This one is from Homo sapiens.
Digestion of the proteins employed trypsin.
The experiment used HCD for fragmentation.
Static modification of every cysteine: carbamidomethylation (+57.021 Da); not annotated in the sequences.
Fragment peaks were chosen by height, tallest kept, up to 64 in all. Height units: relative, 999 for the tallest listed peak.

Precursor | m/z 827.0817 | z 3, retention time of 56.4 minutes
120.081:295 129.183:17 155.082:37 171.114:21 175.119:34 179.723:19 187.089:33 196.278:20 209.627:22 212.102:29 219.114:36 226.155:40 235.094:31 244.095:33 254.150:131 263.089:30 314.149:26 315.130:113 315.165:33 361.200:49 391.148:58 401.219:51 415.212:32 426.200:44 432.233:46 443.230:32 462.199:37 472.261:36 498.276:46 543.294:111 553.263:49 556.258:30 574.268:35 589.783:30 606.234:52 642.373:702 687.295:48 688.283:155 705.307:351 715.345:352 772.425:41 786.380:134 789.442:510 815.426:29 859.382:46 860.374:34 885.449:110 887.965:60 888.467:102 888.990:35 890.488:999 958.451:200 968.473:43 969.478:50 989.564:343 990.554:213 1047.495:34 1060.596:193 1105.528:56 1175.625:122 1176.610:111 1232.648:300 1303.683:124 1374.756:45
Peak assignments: 175.12: y1+; 361.20: y2+; 432.23: y3+; 642.37: y5+; 789.44: y6+; 890.49: y7+; 989.56: y8+; 1060.60: y9+; 1175.63: y10+; 1232.65: y11+; 1303.68: y12+; 887.97: y17++; 263.09: b2+; 391.15: b3+; 606.23: b5+; 705.31: b6+; 859.38: b8+; 958.45: b9+; 1105.53: b10+; 415.21: y3-NH3+; 772.43: y6-NH3+; 687.30: b6-H2O+; 688.28: b6-NH3+; 235.09: a2+; 155.08: int. PG; 171.11: int. AV; 219.11: int. FA; 244.10: int. AGD; 254.15: int. VPG; 315.13: int. AAGD; 315.17: int. TNV; 401.22: int. PGVF; 543.29: int. PGVFAA; 120.08: immonium F; 888.47: y17++ iso1
Peptide candidates: {"MMQTNVPGVFAAGDAVTFPLAWR": "99%"}
Calculated monoisotopic mass: 2478.2188 Da | Mass error: +1.8 ppm | Bond coverage: 18 of 22 | Species: Homo sapiens | Neutral mass: 2478.223 Da | Residues whose order the peaks leave open: T4-N5, P7-G8, P19-L20